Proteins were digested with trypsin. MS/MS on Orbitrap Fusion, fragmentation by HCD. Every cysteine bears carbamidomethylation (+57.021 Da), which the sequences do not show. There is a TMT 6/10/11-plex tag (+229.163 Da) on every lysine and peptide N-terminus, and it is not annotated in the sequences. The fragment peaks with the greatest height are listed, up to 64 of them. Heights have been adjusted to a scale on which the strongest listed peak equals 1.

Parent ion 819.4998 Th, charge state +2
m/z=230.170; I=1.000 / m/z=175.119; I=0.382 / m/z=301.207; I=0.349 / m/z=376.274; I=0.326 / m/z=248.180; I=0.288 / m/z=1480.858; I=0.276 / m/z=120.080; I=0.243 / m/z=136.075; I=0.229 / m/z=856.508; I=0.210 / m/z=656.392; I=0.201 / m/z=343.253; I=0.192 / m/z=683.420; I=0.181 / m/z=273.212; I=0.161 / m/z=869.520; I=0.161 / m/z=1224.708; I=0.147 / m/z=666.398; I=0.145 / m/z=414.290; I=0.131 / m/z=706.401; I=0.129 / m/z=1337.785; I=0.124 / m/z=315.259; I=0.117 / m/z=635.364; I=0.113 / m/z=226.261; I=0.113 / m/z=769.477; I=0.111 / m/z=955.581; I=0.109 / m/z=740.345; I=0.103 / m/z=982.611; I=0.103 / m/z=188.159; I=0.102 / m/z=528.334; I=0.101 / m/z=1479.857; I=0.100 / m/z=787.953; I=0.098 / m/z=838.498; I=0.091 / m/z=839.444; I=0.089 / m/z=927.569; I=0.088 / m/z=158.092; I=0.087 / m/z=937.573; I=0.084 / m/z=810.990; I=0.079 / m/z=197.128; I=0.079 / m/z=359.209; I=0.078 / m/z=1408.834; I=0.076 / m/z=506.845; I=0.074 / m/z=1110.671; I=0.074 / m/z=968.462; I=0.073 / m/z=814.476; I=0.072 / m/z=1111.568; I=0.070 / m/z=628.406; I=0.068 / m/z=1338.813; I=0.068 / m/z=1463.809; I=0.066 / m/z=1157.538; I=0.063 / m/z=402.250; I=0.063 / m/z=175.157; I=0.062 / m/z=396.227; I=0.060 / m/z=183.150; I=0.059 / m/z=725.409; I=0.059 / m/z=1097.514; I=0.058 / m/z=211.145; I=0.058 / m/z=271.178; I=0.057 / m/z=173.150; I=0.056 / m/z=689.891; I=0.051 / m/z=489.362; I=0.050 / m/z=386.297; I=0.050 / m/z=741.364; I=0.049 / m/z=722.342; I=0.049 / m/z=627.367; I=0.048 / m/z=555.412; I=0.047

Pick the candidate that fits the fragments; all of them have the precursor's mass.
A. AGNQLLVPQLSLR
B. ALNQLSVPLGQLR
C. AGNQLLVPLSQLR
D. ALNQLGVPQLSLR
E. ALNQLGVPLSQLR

B: ALNQLSVPLGQLR. b and y ions with a match: 3 for A, 14 for B, 3 for C, 11 for D and 11 for E.

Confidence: near certain
Peaks accounted for:
mz,ion
175.119,y(1)
683.420,y(6)
869.520,y(8)
982.611,y(9)
1110.671,y(10)
1224.708,y(11)
1337.785,y(12)
301.207,b(1)
414.290,b(2)
528.334,b(3)
656.392,b(4)
769.477,b(5)
856.508,b(6)
955.581,b(7)
158.092,y(1)-NH3
271.178,y(2)-NH3
666.398,y(6)-NH3
838.498,b(6)-H2O
937.573,b(7)-H2O
273.212,a(1)
386.297,a(2)
810.990,prec-NH3²⁺
396.227,int(PLGQ)
230.170,tag ion